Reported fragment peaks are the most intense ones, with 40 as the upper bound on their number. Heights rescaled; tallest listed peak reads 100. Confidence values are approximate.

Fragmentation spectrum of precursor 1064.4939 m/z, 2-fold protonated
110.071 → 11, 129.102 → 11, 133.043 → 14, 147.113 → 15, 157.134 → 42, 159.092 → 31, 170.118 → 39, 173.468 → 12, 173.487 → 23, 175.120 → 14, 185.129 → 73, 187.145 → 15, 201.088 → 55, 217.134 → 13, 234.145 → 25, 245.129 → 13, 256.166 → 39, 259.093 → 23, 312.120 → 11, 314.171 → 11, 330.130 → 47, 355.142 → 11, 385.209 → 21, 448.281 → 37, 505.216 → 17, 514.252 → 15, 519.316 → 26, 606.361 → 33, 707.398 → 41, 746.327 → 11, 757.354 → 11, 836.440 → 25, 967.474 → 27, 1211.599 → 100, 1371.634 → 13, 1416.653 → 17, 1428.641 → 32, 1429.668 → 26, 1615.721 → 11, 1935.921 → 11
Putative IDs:
1) ALAEEWGC(+57.02)PFMETSAK(+86.04)SK (0.90)
Chemical formula: C93H142N22O31S2; Monoisotopic mass: 2126.9653 Da; Error: +3.7 ppm; Intensity explained: 77%; Bond coverage: 14 of 17; Protein's organism: Mus musculus; Observed mass: 2126.973 Da; Residues the ladder does not order: A1-L2, P9-F10, T13-S14
Fragment assignments: {"1211.599": "y10", "185.129": "b2", "201.088": "AE internal", "330.130": "AEE internal", "157.134": "a2", "707.398": "y6", "256.166": "b3", "448.281": "y3", "1428.641": "y12", "159.092": "W immonium", "967.474": "y8", "519.316": "y4", "836.440": "y7", "234.145": "y2", "259.093": "EE internal", "385.209": "b4", "505.216": "PFME internal", "147.113": "y1", "514.252": "b5", "133.043": "C(cam) immonium", "1371.634": "y11", "245.129": "PF internal", "217.134": "PF-CO internal", "312.120": "AEE-H2O internal", "129.102": "y1-H2O", "314.171": "LAE internal", "757.354": "b7"}

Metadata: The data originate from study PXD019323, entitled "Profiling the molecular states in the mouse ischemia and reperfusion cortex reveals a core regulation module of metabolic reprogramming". The sample material stems from Mus musculus. Cleavage enzyme: trypsin. Spectra from Q Exactive Plus, fragmentation method HCD.